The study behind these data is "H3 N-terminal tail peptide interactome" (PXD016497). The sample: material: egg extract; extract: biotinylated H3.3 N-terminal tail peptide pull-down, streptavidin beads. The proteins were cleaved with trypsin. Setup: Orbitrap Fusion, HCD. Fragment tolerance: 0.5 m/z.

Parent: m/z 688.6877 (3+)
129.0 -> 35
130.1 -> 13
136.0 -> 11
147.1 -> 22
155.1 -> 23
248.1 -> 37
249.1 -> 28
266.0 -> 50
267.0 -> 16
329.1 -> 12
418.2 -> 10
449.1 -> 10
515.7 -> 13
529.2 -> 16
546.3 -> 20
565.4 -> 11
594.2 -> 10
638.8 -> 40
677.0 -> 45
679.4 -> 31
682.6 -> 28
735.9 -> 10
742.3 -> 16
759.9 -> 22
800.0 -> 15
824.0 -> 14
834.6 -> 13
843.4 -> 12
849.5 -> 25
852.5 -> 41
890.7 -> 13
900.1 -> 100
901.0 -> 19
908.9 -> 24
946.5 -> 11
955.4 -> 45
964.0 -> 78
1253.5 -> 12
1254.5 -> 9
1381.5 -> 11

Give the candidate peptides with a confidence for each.
HQTVQLPREGQEDQGLTK (prob. 99%)

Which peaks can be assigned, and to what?
129.0 [y1-H2O] | 147.1 [y1] | 248.1 [y2] | 266.0 [b2] | 418.2 [y4] | 449.1 [b4-NH3] | 529.2 [y5-NH3] | 546.3 [y5] | 594.2 [b5] | 679.4 [y12²⁺] | 735.9 [y13²⁺] | 759.9 [b13²⁺] | 800.0 [y14²⁺] | 824.0 [b14²⁺] | 843.4 [b15-H2O²⁺] | 849.5 [y15²⁺] | 852.5 [b15²⁺] | 900.1 [y16²⁺] | 908.9 [b16²⁺] | 964.0 [y17²⁺]

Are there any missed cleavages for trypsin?
1: after R8.

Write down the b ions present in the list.
b2, b5, b13, b14, b15 and b16.

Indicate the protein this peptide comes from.
Polypyrimidine tract-binding protein 1 (ptbp1.S, A0A8J0TSL9), residues 433 to 450 (not unique: other genes encoding it, 3).

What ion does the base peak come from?
At m/z 900.1: y16²⁺, corresponding to the last 16 residues (TVQLPREGQEDQGLTK), charge 2+.